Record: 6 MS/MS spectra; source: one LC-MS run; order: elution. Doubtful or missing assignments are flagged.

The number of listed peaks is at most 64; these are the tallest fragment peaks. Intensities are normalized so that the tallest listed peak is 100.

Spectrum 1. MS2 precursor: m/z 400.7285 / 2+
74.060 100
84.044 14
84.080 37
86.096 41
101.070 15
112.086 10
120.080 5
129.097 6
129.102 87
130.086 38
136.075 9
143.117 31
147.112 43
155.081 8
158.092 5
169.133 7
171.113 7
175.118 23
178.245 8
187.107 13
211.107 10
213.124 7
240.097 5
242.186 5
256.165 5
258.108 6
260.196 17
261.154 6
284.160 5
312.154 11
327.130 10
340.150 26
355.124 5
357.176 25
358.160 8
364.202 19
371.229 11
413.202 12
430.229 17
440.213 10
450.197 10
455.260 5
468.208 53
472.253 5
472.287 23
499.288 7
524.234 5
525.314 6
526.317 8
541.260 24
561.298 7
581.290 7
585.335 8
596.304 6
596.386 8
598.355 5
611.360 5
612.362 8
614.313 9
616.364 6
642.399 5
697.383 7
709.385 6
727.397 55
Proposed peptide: AVDPGTIK
Confidence: possible
Marked peaks:
74.060 100 imm T
84.044 14 unknown
84.080 37 imm K-NH3
86.096 41 imm L/I
101.070 15 unknown
112.086 10 unknown
120.080 5 unknown
129.097 6 unknown
129.102 87 y1-H2O
130.086 38 y1-NH3
136.075 9 unknown
143.117 31 a2
147.112 43 y1
155.081 8 unknown
158.092 5 unknown
169.133 7 unknown
171.113 7 b2
175.118 23 unknown
178.245 8 unknown
187.107 13 unknown
211.107 10 unknown
213.124 7 unknown
240.097 5 unknown
242.186 5 y2-H2O
256.165 5 unknown
258.108 6 unknown
260.196 17 y2
261.154 6 unknown
284.160 5 unknown
312.154 11 int VDP
327.130 10 unknown
340.150 26 unknown
355.124 5 unknown
357.176 25 unknown
358.160 8 unknown
364.202 19 unknown
371.229 11 unknown
413.202 12 unknown
430.229 17 unknown
440.213 10 b5
450.197 10 unknown
455.260 5 unknown
468.208 53 unknown
472.253 5 unknown
472.287 23 unknown
499.288 7 unknown
524.234 5 unknown
525.314 6 unknown
526.317 8 unknown
541.260 24 b6
561.298 7 unknown
581.290 7 unknown
585.335 8 unknown
596.304 6 unknown
596.386 8 unknown
598.355 5 unknown
611.360 5 unknown
612.362 8 unknown
614.313 9 unknown
616.364 6 unknown
642.399 5 unknown
697.383 7 unknown
709.385 6 unknown
727.397 55 unknown

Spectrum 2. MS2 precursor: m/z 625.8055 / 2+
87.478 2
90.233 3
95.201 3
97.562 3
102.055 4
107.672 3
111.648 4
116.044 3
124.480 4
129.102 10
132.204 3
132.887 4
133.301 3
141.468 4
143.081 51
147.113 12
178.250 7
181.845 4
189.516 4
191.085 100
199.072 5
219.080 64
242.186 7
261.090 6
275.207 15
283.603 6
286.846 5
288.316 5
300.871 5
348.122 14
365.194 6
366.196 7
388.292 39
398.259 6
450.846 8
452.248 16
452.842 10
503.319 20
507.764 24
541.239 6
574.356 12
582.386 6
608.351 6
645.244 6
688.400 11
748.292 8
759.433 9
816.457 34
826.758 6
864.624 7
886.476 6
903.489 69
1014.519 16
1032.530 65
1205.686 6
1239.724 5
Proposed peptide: not identified

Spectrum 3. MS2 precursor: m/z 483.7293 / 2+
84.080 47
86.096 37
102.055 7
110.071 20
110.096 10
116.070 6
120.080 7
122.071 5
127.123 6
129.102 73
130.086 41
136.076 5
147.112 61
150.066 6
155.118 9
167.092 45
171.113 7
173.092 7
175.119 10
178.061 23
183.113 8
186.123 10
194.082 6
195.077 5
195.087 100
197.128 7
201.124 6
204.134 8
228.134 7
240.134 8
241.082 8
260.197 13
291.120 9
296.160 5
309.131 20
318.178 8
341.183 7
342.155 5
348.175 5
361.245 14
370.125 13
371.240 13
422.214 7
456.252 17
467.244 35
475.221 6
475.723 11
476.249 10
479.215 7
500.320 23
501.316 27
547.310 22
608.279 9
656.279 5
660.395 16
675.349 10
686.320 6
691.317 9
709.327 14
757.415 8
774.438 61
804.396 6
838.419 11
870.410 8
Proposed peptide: not identified

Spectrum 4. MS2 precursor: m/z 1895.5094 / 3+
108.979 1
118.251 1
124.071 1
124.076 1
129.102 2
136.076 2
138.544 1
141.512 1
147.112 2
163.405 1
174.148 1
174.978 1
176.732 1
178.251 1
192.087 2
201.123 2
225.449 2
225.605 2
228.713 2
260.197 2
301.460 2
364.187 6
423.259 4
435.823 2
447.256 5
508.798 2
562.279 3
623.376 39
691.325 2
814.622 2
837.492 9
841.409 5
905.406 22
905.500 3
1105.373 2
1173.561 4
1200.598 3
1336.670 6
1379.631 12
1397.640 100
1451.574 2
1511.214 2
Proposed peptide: not identified

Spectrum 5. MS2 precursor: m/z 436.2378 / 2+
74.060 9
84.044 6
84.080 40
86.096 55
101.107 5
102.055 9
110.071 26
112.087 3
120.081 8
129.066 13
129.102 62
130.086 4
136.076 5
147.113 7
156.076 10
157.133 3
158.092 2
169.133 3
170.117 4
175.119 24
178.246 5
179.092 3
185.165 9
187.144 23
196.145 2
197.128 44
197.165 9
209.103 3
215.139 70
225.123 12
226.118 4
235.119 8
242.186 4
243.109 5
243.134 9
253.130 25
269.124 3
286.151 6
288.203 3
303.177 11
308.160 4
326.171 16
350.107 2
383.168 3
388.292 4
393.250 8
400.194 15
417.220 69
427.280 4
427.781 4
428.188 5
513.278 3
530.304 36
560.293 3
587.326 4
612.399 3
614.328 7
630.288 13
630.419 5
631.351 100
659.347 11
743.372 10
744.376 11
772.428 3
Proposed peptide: no peptide assigned

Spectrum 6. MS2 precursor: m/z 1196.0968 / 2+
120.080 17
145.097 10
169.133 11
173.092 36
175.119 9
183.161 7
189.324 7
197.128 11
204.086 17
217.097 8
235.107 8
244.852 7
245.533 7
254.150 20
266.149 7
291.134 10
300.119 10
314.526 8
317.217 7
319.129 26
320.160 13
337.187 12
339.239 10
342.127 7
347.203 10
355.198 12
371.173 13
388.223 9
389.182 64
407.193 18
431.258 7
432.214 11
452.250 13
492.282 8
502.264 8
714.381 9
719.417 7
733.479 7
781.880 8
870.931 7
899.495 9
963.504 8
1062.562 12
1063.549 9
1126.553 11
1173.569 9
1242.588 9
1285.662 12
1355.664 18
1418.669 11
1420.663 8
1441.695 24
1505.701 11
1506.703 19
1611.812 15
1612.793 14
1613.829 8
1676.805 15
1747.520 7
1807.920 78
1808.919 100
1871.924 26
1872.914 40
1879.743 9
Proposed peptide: unknown

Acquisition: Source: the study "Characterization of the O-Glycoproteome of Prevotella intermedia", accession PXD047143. Source organism: Prevotella intermedia ATCC 25611 = DSM 20706. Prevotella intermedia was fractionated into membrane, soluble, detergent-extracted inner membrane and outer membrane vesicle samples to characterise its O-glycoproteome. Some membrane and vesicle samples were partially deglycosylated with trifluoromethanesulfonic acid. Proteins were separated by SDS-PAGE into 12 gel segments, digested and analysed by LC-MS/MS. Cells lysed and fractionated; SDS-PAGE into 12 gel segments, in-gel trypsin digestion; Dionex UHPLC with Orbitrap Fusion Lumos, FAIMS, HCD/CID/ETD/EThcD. Recorded for this sample: strain: ATCC 25611. Protease used: trypsin. Run on Orbitrap Fusion Lumos.